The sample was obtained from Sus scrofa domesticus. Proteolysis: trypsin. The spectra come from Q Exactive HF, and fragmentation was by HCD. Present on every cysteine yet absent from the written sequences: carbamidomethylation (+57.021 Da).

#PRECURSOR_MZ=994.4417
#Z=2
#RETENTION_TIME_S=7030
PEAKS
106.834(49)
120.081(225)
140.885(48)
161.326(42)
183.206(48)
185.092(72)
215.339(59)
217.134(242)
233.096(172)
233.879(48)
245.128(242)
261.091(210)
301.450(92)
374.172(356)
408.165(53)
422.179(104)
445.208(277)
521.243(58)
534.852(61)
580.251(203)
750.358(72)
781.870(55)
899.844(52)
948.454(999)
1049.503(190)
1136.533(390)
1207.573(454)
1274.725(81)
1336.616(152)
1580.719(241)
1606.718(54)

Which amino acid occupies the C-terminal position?
The residue is arginine (R).

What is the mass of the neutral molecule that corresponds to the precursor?
Take the m/z, subtract 1.00728, multiply what remains by 2, and you get 1986.869 Da.

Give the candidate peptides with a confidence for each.
EMFPFEASTPTGISASCR (probable, 90%)

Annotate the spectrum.
imm F (120.081); internal FP-CO (217.134); a2 (233.096); internal FP (245.128); b2 (261.091); internal PFE (374.172); b3 (408.165); y3 (422.179); internal PFEA (445.208); internal FPFE (521.243); y5 (580.251); y7 (750.358); y15-H2O++ (781.870); y9 (948.454); y10 (1049.503); y11 (1136.533); y12 (1207.573); y13 (1336.616); y15 (1580.719)

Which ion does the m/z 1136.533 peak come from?
That's y11 at m/z 1136.533, in other words the last 11 residues (STPTGISASCR), charge 1+.

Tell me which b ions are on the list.
b2 and b3.

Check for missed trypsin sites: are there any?
Missed cleavages: none.

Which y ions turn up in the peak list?
y3, y5, y7, y9, y10, y11, y12, y13 and y15.